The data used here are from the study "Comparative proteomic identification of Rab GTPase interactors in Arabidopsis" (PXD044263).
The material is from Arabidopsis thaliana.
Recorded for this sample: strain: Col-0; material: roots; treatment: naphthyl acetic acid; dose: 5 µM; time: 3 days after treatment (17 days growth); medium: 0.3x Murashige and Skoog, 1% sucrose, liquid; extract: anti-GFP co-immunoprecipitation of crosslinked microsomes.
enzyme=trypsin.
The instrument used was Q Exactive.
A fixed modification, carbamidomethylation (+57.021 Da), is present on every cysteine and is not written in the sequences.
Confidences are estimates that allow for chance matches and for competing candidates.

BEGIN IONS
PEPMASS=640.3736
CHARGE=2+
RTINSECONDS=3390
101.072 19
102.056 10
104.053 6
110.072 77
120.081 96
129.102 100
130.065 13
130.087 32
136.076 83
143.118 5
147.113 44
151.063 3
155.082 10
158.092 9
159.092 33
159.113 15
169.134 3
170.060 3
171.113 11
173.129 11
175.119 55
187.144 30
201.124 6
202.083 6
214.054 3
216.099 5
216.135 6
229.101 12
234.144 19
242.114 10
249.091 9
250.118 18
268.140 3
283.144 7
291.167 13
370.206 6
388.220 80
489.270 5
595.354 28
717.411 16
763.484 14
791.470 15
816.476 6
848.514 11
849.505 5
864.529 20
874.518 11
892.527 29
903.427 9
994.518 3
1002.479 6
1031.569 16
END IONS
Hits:
1) (pyro)-QRLTLPVTPGSK (0.99)
Mods: cyclisation to pyroglutamate on the N-terminus
Elemental formula: C57H98N16O17
Matched intensity: 43%
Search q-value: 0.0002
Residues the ladder does not order: Q1-R2, L3-L5, P6-V7
Peak identities: 129.10 -> y1-H2O, 388.22 -> y4, 147.11 -> y1, 130.09 -> y1-NH3, 892.53 -> b8, 595.35 -> b5, 864.53 -> a8, 234.14 -> y2, 101.07 -> imm. Q, 791.47 -> b7, 763.48 -> a7, 291.17 -> y3, 874.52 -> b8-H2O, 242.11 -> internal PGS, 216.14 -> y2-H2O, 370.21 -> y4-H2O, 489.27 -> y5, 268.14 -> b2